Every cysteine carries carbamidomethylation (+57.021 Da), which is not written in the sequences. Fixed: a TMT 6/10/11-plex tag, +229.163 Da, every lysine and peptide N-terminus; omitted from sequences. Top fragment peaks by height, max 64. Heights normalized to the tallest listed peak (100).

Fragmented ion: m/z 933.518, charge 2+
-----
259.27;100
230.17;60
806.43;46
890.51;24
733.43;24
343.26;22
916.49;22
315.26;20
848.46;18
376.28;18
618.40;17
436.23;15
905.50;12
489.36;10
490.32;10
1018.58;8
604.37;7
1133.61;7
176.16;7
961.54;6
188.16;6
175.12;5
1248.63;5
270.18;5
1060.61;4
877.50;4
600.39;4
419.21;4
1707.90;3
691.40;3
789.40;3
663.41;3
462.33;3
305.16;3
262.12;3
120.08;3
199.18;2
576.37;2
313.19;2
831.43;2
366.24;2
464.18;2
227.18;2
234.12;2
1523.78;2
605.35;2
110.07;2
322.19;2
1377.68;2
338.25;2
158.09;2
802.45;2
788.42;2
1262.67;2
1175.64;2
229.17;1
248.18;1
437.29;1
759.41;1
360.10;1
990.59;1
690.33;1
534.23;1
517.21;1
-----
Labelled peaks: 376.28 y1+ +K, 489.36 y2+ +L, 618.40 y3+ +E, 733.43 y4+ +D, 848.46 y5+ +N(+0.98), 961.54 y6+ +L, 1060.61 y7+ +V, 1175.64 y8+ +D, 1262.67 y9+ +S, 1523.78 y11+ +FN, 343.26 b1+ +I, 490.32 b2+ +F, 604.37 b3+ +N, 691.40 b4+ +S, 806.43 b5+ +D, 905.50 b6+ +V, 1018.58 b7+ +L, 1133.61 b8+ +N(+0.98), 1248.63 b9+ +D, 1377.68 b10+ +E, 600.39 y3-H2O+, 831.43 y5-NH3+, 788.42 b5-H2O+, 789.40 b5-NH3+, 315.26 a1+, 462.33 a2+, 576.37 a3+, 663.41 a4+, 877.50 a6+, 990.59 a7+, 234.12 FN-CO internal, 262.12 FN internal, 360.10 N(+0.98)DE internal, 464.18 FNSD internal, 120.08 Imm-F, 230.17 intact tag
Best candidate: IFNSDVLN(+0.98)DELK (high)
PTMs: deamidation on N8; Molecular formula: C78[13C]8H138N16[15N]2O27; Explained intensity: 60%; Source protein: Uncharacterized protein YybI (yybI, P37495); Organism: Bacillus subtilis

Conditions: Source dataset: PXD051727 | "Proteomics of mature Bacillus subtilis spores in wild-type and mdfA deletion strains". Organism of origin: Bacillus subtilis PY79. Experimental condition: strain: PY79; material: mature spores; extract: high pH reversed-phase peptide fraction; fraction: 3. Proteolysis was carried out with trypsin. Which instrument? Orbitrap Fusion.